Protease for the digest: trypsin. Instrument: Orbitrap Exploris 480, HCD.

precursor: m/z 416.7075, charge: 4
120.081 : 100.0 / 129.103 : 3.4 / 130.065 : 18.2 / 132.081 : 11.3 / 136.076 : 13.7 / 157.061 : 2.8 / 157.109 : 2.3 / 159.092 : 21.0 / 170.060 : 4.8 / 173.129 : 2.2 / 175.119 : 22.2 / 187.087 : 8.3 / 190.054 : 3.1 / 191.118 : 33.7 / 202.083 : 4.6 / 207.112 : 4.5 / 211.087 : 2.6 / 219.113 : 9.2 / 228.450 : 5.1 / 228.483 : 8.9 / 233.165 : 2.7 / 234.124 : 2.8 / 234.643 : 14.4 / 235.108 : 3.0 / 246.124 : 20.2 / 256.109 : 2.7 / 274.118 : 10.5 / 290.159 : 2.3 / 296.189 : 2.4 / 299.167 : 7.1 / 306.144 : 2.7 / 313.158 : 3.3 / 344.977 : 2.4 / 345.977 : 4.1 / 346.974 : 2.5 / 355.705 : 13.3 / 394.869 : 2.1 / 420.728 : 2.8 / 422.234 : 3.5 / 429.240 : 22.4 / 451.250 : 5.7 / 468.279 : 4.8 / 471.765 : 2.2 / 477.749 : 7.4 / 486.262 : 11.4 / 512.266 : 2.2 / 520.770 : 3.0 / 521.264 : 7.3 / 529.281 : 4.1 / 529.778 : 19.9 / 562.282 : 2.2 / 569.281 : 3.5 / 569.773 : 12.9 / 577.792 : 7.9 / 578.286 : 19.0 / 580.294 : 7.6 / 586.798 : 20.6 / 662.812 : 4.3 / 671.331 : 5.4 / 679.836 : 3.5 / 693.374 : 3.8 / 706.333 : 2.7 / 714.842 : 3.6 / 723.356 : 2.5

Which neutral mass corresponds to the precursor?
That works out to 1662.801 Da: (m/z − 1.00728) × 4.

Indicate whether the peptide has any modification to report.
No, nothing to report.

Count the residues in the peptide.
13 residues in total.

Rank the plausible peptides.
AFSWNSNFLEHRR 99%

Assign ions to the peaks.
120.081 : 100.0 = immonium F / 129.103 : 3.4 = unknown / 130.065 : 18.2 = unknown / 132.081 : 11.3 = unknown / 136.076 : 13.7 = unknown / 157.061 : 2.8 = unknown / 157.109 : 2.3 = y1-H2O / 159.092 : 21.0 = immonium W / 170.060 : 4.8 = unknown / 173.129 : 2.2 = unknown / 175.119 : 22.2 = y1 / 187.087 : 8.3 = unknown / 190.054 : 3.1 = unknown / 191.118 : 33.7 = a2 / 202.083 : 4.6 = internal NS / 207.112 : 4.5 = internal FS-CO / 211.087 : 2.6 = unknown / 219.113 : 9.2 = b2 / 228.450 : 5.1 = unknown / 228.483 : 8.9 = unknown / 233.165 : 2.7 = unknown / 234.124 : 2.8 = unknown / 234.643 : 14.4 = y3(2+) / 235.108 : 3.0 = internal FS / 246.124 : 20.2 = internal SW-CO / 256.109 : 2.7 = internal SW-H2O / 274.118 : 10.5 = internal SW / 290.159 : 2.3 = y4-H2O(2+) / 296.189 : 2.4 = unknown / 299.167 : 7.1 = y4(2+) / 306.144 : 2.7 = b3 / 313.158 : 3.3 = unknown / 344.977 : 2.4 = unknown / 345.977 : 4.1 = unknown / 346.974 : 2.5 = unknown / 355.705 : 13.3 = y5(2+) / 394.869 : 2.1 = unknown / 420.728 : 2.8 = y6-NH3(2+) / 422.234 : 3.5 = unknown / 429.240 : 22.4 = y6(2+) / 451.250 : 5.7 = y3-NH3 / 468.279 : 4.8 = y3 / 471.765 : 2.2 = unknown / 477.749 : 7.4 = y7-NH3(2+) / 486.262 : 11.4 = y7(2+) / 512.266 : 2.2 = unknown / 520.770 : 3.0 = y8-H2O(2+) / 521.264 : 7.3 = y8-NH3(2+) / 529.281 : 4.1 = unknown / 529.778 : 19.9 = y8(2+) / 562.282 : 2.2 = unknown / 569.281 : 3.5 = unknown / 569.773 : 12.9 = unknown / 577.792 : 7.9 = y9-H2O(2+) / 578.286 : 19.0 = y9-NH3(2+) / 580.294 : 7.6 = y4-NH3 / 586.798 : 20.6 = y9(2+) / 662.812 : 4.3 = unknown / 671.331 : 5.4 = y10-NH3(2+) / 679.836 : 3.5 = y10(2+) / 693.374 : 3.8 = y5-NH3 / 706.333 : 2.7 = unknown / 714.842 : 3.6 = y11-NH3(2+) / 723.356 : 2.5 = y11(2+)

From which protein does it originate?
Zinc finger protein 497 (ZNF497, Q6ZNH5), residues 226 to 238.

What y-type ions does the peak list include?
y1, y3, y4, y5, y6, y7, y8, y9, y10 and y11.

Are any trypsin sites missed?
1 found, after R12.